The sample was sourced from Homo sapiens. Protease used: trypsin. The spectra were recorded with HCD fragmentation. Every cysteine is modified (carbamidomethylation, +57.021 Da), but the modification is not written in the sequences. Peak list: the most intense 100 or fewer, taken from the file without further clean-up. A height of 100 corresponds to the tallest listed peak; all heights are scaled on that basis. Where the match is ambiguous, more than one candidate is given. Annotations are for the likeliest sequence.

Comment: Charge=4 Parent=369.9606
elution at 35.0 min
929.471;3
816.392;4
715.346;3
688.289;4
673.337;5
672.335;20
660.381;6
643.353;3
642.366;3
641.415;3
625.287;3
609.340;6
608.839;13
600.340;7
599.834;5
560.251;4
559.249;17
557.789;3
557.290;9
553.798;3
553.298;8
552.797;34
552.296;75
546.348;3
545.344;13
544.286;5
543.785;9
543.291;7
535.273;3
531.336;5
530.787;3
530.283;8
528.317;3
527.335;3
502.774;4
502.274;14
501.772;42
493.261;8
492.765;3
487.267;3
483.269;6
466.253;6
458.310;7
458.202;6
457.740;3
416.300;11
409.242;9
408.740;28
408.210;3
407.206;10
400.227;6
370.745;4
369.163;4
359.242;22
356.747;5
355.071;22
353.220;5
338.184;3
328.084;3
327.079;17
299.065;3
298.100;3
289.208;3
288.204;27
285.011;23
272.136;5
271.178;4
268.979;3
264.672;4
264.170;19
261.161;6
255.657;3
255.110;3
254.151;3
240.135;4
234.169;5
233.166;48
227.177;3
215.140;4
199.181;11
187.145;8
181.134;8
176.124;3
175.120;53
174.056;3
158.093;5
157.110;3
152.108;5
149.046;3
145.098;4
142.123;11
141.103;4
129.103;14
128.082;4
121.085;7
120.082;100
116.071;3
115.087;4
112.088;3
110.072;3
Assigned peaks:
m/z 175.12: y1
m/z 288.20: y2
m/z 416.30: y3
m/z 545.34: y4
m/z 408.74: y6^2
m/z 466.25: y7^2
m/z 501.77: y8^2
m/z 552.30: y9^2
m/z 608.84: y10^2
m/z 261.16: b2
m/z 157.11: y1-H2O
m/z 158.09: y1-NH3
m/z 271.18: y2-NH3
m/z 527.34: y4-H2O
m/z 264.17: y4-H2O^2
m/z 642.37: y5-H2O
m/z 492.77: y8-H2O^2
m/z 493.26: y8-NH3^2
m/z 543.29: y9-H2O^2
m/z 543.79: y9-NH3^2
m/z 599.83: y10-H2O^2
m/z 528.32: b5-H2O
m/z 643.35: b6-H2O
m/z 400.23: b7-H2O^2
m/z 457.74: b8-H2O^2
m/z 233.17: a2
m/z 187.15: int(LT-CO)
m/z 199.18: int(IL-CO)
m/z 215.14: int(LT)
m/z 227.18: int(IL)
m/z 272.14: int(DR)
m/z 458.20: int(ADRD)
m/z 112.09: Imm-R-NH3
m/z 120.08: Imm-F
m/z 121.09: Imm-F iso1
m/z 176.12: y1 iso1
m/z 234.17: a2 iso1
m/z 264.67: y4-H2O^2 iso1
m/z 289.21: y2 iso1
m/z 409.24: y6^2 iso1
m/z 502.27: y8^2 iso1
m/z 502.77: y8^2 iso2
m/z 544.29: y9-NH3^2 iso1
m/z 546.35: y4 iso1
m/z 552.80: y9^2 iso1
m/z 553.30: y9^2 iso2
m/z 553.80: y9^2 iso3
m/z 600.34: y10-H2O^2 iso1
m/z 609.34: y10^2 iso1
Best candidate: FILTADRDEKIR (99%)
Mods: none; Chemical formula: C65H109N19O20; Precursor error: +2.5 ppm; Share of listed intensity explained: 67%; Bonds covered: 9 of 11; From protein: tRNA (guanine-N(7)-)-methyltransferase non-catalytic subunit WDR4 (WDR4, P57081); Species: Homo sapiens; Precursor neutral mass: 1475.813 Da; Order not shown by the fragments: F1-I2, R7-D8